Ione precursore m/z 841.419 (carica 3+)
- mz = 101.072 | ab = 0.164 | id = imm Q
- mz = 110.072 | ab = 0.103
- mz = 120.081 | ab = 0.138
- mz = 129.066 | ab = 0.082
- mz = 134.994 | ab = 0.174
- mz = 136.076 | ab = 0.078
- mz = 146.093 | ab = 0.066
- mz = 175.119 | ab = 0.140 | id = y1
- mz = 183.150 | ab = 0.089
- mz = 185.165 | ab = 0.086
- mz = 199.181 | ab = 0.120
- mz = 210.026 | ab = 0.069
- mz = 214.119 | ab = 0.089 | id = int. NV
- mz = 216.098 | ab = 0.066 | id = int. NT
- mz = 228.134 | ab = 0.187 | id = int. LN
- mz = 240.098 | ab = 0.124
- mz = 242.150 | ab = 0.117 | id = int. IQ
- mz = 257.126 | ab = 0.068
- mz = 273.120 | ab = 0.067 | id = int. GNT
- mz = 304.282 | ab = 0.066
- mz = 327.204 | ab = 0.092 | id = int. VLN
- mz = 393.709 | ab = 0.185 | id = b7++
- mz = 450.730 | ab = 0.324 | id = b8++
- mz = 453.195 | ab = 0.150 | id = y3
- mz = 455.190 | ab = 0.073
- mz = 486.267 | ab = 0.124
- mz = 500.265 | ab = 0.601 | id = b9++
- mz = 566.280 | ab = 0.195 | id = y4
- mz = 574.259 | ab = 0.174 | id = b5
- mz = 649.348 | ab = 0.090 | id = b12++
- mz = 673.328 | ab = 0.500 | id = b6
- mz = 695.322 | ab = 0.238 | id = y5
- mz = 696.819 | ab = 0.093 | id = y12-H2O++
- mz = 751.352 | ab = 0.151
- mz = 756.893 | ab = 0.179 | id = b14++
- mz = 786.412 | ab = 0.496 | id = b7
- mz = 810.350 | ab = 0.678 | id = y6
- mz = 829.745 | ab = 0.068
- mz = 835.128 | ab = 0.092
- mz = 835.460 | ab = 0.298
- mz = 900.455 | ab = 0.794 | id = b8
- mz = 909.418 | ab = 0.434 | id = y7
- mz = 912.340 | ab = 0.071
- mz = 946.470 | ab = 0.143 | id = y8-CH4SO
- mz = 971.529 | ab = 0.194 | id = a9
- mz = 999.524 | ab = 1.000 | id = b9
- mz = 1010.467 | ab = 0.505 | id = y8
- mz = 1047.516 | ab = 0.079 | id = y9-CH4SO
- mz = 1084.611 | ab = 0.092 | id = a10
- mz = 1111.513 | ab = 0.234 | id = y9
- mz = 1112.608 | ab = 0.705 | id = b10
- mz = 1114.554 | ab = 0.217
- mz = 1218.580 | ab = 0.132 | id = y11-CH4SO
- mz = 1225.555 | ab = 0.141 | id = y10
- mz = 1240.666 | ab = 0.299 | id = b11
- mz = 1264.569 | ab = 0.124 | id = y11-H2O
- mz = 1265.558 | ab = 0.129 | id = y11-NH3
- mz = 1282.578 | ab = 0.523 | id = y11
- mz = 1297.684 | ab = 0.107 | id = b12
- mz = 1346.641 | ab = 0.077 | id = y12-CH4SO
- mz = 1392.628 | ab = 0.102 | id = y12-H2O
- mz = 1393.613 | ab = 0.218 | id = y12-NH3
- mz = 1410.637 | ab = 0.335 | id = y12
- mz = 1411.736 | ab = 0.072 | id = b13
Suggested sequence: RSSNEVLNVIQGNTTVDELMM(ox)R (possible); or RSSNEVLNVIQGNTTVDELM(ox)MR (possible)
These differ only in where the modification sits.
Neutral mass: 2521.235 Da

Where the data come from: Species sampled: Homo sapiens. Recorded for this sample: strain: U2OS; material: cells; method: Q Exactive HF; fraction: F5. Enzyme: trypsin. Fragmentation by HCD.